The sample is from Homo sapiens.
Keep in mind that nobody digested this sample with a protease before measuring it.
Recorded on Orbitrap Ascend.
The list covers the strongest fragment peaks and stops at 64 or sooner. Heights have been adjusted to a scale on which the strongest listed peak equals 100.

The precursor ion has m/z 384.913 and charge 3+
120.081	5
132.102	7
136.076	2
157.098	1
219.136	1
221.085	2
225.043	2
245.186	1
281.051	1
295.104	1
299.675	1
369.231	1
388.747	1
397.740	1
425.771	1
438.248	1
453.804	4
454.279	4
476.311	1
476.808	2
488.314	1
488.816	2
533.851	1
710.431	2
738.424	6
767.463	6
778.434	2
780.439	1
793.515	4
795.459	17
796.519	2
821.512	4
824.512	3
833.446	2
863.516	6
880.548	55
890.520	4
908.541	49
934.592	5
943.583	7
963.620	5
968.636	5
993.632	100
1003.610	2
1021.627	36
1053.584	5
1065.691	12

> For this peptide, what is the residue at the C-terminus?
Leucine or isoleucine, symbol L/I.

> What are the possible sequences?
SPQRLRGLLL
How sure: 0.99

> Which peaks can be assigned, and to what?
y1 at 132.102, a2 at 157.098, y2 at 245.186, y8-NH3^2+ at 476.311, a7 at 767.463, b7-NH3 at 778.434, b7 at 795.459, a8 at 880.548, b8 at 908.541, y8 at 968.636, a9 at 993.632, b9-H2O at 1003.610, b9 at 1021.627, y9 at 1065.691

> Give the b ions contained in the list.
b7, b8 and b9.